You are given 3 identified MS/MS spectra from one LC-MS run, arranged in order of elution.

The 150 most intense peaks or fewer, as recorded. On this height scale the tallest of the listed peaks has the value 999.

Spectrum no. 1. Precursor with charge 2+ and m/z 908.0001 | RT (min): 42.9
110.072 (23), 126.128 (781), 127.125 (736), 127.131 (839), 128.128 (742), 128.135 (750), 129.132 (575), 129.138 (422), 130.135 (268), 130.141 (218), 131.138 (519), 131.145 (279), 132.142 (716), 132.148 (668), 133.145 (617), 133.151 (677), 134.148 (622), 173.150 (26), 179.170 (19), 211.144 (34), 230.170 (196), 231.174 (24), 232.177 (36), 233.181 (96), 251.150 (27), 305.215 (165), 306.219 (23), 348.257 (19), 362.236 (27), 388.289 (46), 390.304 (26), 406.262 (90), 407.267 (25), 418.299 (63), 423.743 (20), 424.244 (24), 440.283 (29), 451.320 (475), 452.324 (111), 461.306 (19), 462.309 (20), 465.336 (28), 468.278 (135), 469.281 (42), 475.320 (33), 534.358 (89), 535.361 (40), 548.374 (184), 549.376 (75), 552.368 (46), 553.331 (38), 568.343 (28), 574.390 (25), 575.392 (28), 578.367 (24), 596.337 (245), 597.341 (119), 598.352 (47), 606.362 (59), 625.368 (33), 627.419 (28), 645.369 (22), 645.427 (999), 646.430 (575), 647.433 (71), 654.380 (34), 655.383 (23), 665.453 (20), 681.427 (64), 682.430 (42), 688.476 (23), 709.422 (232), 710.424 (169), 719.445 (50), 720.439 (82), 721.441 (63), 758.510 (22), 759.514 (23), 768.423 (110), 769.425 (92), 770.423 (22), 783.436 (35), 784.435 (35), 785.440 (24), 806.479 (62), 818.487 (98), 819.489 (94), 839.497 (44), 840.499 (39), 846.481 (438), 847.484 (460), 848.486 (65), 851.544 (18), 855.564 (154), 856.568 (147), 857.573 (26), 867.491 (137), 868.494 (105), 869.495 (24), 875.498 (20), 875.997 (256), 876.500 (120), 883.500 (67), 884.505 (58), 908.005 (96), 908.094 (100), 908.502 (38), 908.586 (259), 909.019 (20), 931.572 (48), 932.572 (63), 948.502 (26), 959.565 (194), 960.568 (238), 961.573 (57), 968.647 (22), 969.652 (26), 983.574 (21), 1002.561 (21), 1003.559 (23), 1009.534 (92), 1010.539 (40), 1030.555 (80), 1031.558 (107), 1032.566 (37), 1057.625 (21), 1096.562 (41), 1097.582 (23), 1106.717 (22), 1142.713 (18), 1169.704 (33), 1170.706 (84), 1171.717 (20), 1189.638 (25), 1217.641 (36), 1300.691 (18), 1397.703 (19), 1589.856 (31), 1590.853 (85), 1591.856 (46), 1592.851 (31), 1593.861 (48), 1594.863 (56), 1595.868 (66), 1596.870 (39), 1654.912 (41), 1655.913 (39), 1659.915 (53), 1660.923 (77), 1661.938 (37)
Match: [TMTpro]-TFTNVYWM[Oxidation]K[TMTpro] as its M+1 isotope
P(correct): 90%
Mods: a TMTpro tag on the N-terminus, oxidation on M8 and a TMTpro tag on K9; Source protein: Peptide deformylase, mitochondrial (PDF, Q9HBH1); Position in protein: 232-240
Peak identities:
127.131  reporter ion
126.128  reporter ion
128.135  reporter ion
128.128  reporter ion
127.125  reporter ion
132.142  reporter ion
133.151  reporter ion
132.148  reporter ion
134.148  reporter ion
133.145  reporter ion
129.132  reporter ion
131.138  reporter ion
451.320  y1
129.138  reporter ion
131.145  reporter ion
130.135  reporter ion
875.997  p-CH4SO^2 M+1
130.141  reporter ion
305.215  tag ion
867.491  b5
876.500  p-CH4SO^2 M+2
452.324  y1 M+1
768.423  b4
1031.558  b6 M+1
868.494  b5 M+1
769.425  b4 M+1
406.262  b1
534.358  y2-CH4SO
720.439  y3-CH4SO
1030.555  b6
883.500  y4-CH4SO
721.441  y3-CH4SO M+1
884.505  y4-CH4SO M+1
598.352  y2
839.497  a5
535.361  y2-CH4SO M+1
840.499  a5 M+1
553.331  b2
1032.566  b6 M+2
784.435  y3
654.380  b3
407.267  b1 M+1
869.495  b5 M+2
785.440  y3 M+1
1003.559  a6 M+1
655.383  b3 M+1
306.219  tag ion M+1
770.423  b4 M+2
1002.561  a6
875.498  p-CH4SO^2

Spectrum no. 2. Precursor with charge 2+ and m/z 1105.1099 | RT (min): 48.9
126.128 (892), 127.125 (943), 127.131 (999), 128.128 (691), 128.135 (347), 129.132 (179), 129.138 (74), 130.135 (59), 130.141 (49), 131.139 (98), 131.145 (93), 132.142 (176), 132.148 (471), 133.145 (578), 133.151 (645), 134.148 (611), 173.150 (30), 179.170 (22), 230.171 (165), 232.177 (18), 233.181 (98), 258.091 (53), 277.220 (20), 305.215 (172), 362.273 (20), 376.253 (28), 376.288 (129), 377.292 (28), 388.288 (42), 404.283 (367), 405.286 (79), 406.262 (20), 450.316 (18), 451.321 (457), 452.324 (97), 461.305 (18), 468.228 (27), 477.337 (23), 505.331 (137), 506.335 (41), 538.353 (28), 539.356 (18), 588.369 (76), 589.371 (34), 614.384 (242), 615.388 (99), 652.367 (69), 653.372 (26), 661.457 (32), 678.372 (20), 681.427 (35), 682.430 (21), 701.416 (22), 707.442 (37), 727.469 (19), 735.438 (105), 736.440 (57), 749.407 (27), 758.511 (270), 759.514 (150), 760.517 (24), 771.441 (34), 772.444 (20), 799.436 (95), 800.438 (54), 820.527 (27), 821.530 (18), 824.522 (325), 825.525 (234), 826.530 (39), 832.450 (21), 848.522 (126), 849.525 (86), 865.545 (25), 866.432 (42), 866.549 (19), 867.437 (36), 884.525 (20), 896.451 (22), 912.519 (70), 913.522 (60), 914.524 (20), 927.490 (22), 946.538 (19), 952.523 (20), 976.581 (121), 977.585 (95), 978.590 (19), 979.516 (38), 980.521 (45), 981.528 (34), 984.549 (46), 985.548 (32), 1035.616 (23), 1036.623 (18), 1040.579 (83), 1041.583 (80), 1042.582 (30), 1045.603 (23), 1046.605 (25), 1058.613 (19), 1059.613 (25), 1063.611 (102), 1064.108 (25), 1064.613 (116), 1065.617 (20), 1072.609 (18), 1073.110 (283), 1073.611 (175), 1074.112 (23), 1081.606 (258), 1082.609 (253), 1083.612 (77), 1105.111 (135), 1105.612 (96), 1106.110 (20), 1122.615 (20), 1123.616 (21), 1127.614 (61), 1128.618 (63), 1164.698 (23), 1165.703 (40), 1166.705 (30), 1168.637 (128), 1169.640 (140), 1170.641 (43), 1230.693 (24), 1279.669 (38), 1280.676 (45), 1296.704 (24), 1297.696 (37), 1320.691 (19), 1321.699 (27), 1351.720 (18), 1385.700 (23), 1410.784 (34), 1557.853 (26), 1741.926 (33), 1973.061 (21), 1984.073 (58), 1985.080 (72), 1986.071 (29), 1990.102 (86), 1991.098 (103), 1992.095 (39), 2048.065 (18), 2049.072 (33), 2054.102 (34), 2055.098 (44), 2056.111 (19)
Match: [TMTpro]-VTM[Oxidation]FLQSPC[Carbamidomethyl]PLYK[TMTpro] as its M+1 isotope
P(correct): 99%
Mods: a TMTpro tag on the N-terminus, oxidation on M3, carbamidomethylation on C9 and a TMTpro tag on K13; Source protein: Dual E2 ubiquitin-conjugating enzyme/E3 ubiquitin-protein ligase BIRC6 (BIRC6, Q9NR09); Position in protein: 3822-3834
Peak identities:
127.131  reporter ion
127.125  reporter ion
126.128  reporter ion
128.128  reporter ion
133.151  reporter ion
134.148  reporter ion
133.145  reporter ion
132.148  reporter ion
451.321  y1
404.283  b1
128.135  reporter ion
824.522  y4
1073.110  p-CH4SO^2 M+1
1081.606  y6
1082.609  y6 M+1
614.384  y2
825.525  y4 M+1
129.132  reporter ion
132.142  reporter ion
1073.611  p-CH4SO^2 M+2
305.215  tag ion
1169.640  y7 M+1
505.331  b2
376.288  a1
1168.637  y7
848.522  b5-CH4SO
976.581  b6-CH4SO
1064.613  b7-CH4SO M+1
735.438  b4-CH4SO
1063.611  b7-CH4SO
615.388  y2 M+1
131.139  reporter ion
452.324  y1 M+1
799.436  b4
977.585  b6-CH4SO M+1
131.145  reporter ion
849.525  b5-CH4SO M+1
1040.579  b6
1041.583  b6 M+1
405.286  b1 M+1
1083.612  y6 M+2
588.369  b3-CH4SO
129.138  reporter ion
912.519  b5
652.367  b3
1128.618  b7 M+1
1127.614  b7
913.522  b5 M+1
130.135  reporter ion
736.440  b4-CH4SO M+1
800.438  b4 M+1
258.091  int PC[Carbamidomethyl]
130.141  reporter ion
984.549  y5
1280.676  y8-NH3 M+1
1170.641  y7 M+2
506.335  b2 M+1
826.530  y4 M+2
1279.669  y8-NH3
771.441  a4
589.371  b3-CH4SO M+1
985.548  y5 M+1
1042.582  b6 M+2
377.292  a1 M+1
468.228  int PC[Carbamidomethyl]PL
1321.699  b9-CH4SO M+1
653.372  b3 M+1
1296.704  y8
1074.112  p-CH4SO^2 M+3
477.337  a2
914.524  b5 M+2
1065.617  b7-CH4SO M+2
884.525  a5
772.444  a4 M+1
727.469  y3
978.590  b6-CH4SO M+2
1320.691  b9-CH4SO
1072.609  p-CH4SO^2

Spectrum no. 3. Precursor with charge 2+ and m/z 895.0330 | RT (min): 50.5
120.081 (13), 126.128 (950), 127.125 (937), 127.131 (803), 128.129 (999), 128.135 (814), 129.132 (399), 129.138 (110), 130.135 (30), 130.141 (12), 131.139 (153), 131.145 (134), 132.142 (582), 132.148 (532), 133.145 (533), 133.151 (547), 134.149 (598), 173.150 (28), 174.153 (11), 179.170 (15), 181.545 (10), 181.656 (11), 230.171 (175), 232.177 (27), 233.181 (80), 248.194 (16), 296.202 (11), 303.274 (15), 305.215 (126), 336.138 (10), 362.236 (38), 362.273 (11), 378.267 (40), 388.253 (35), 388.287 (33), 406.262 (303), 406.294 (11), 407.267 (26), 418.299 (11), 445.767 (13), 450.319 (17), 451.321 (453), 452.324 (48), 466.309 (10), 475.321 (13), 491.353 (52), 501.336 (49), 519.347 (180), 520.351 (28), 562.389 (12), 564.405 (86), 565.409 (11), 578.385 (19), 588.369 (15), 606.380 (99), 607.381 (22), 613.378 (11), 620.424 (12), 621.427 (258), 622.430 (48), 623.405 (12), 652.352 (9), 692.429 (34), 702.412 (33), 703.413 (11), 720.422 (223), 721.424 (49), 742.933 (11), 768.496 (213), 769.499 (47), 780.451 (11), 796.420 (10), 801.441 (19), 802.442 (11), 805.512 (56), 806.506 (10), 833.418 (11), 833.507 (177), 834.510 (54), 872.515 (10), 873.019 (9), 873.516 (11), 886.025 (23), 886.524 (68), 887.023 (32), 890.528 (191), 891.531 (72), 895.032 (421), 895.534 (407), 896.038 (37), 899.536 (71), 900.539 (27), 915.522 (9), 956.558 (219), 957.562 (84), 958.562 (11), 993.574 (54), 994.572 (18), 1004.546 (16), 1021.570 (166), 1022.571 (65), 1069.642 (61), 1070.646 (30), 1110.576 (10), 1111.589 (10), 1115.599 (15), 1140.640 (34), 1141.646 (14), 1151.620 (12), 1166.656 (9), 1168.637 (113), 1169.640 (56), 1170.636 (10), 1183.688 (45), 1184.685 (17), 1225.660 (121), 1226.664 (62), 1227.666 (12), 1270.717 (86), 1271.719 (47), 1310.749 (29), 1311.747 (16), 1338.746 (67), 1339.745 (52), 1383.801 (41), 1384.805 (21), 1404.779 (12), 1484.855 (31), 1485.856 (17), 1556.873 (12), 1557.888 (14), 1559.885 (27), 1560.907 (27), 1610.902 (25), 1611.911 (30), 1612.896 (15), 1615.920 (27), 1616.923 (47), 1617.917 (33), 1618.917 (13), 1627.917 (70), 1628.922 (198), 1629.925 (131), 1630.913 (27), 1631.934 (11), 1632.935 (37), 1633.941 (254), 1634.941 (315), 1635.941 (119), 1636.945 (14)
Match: [TMTpro]-TISNLGMFGIK[TMTpro]
P(correct): 99%
Mods: a TMTpro tag on the N-terminus and a TMTpro tag on K11; Source protein: Dihydrolipoyllysine-residue acetyltransferase component of pyruvate dehydrogenase complex, mitochondrial (DLAT, P10515); Position in protein: 564-574
Peak identities:
128.129  reporter ion
126.128  reporter ion
127.125  reporter ion
128.135  reporter ion
127.131  reporter ion
134.149  reporter ion
132.142  reporter ion
133.151  reporter ion
133.145  reporter ion
132.148  reporter ion
451.321  y1
895.032  p^2
895.534  p^2 M+1
129.132  reporter ion
406.262  b1
621.427  y3
720.422  b4
956.558  y6
768.496  y4
890.528  b6
519.347  b2
833.507  b5
1021.570  b7
131.139  reporter ion
131.145  reporter ion
305.215  tag ion
1225.660  b9
1168.637  b8
129.138  reporter ion
606.380  b3
564.405  y2
1270.717  y9
957.562  y6 M+1
891.531  b6 M+1
899.536  y5
886.524  p-NH3^2
1338.746  b10
1022.571  b7 M+1
1226.664  b9 M+1
1069.642  y7
805.512  a5
1169.640  b8 M+1
834.510  b5 M+1
993.574  a7
491.353  a2
1339.745  b10 M+1
721.424  b4 M+1
501.336  b2-H2O
452.324  y1 M+1
622.430  y3 M+1
1271.719  y9 M+1
769.499  y4 M+1
1183.688  y8
1383.801  y10
378.267  a1
896.038  p^2 M+2
692.429  a4
1140.640  a8
702.412  b4-H2O
887.023  p-NH3^2 M+1
130.135  reporter ion
1070.646  y7 M+1
1310.749  a10
520.351  b2 M+1
900.539  y5 M+1
407.267  b1 M+1
886.025  p-H2O^2
607.381  b3 M+1
1384.805  y10 M+1
578.385  a3
994.572  a7 M+1
1184.685  y8 M+1
1311.747  a10 M+1
1004.546  b7-NH3
588.369  b3-H2O
1141.646  a8 M+1
120.081  Imm-F
130.141  reporter ion
1151.620  b8-NH3
1227.666  b9 M+2
703.413  b4-H2O M+1
958.562  y6 M+2
565.409  y2 M+1
1170.636  b8 M+2
872.515  b6-H2O
336.138  int GMF
1166.656  y8-NH3

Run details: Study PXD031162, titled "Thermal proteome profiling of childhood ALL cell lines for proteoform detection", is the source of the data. Material from Homo sapiens was analysed. Experimental condition: material: cells; health: childhood B cell precursor acute lymphoblastic leukemia; extract: soluble protein after heat treatment; fraction: 56. Proteins were proteolysed with trypsin. These are HCD spectra acquired on Q Exactive HF.